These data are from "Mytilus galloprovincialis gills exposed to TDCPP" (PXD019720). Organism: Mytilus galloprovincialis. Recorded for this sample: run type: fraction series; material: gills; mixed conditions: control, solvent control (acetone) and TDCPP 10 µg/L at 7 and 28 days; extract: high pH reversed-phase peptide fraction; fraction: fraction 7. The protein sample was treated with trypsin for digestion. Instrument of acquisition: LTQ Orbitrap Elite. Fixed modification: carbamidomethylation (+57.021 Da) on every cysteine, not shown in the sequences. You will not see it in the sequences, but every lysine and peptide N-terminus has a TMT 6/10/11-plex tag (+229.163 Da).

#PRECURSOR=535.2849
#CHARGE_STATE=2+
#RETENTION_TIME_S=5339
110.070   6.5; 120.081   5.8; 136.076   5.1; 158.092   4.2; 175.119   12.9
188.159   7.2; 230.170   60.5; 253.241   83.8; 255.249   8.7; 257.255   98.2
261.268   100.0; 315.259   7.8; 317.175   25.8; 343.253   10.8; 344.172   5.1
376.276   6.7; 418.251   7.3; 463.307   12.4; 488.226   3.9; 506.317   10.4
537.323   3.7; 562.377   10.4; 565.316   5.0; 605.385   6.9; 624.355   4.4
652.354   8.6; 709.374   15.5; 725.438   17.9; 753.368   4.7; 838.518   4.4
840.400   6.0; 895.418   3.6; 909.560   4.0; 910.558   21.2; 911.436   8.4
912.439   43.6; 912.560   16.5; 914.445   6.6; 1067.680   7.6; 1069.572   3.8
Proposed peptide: STFSGWR - 0.90
Modifications: only the fixed ones; Elemental formula: C46[13C]4H73N12[15N]O13; Calculated monoisotopic mass: 1068.5555 Da; Precursor mass error: -0.3 ppm; Backbone bonds with an ion: 6 of 6; Measured neutral mass: 1068.555 Da
Interpreted peaks: 175.12: y1, 753.37: y6, 418.25: b2, 565.32: b3, 652.35: b4, 709.37: b5, 158.09: y1-NH3, 344.17: y2-NH3, 488.23: y4-NH3, 537.32: a3, 624.36: a4, 120.08: immonium F, 230.17: intact tag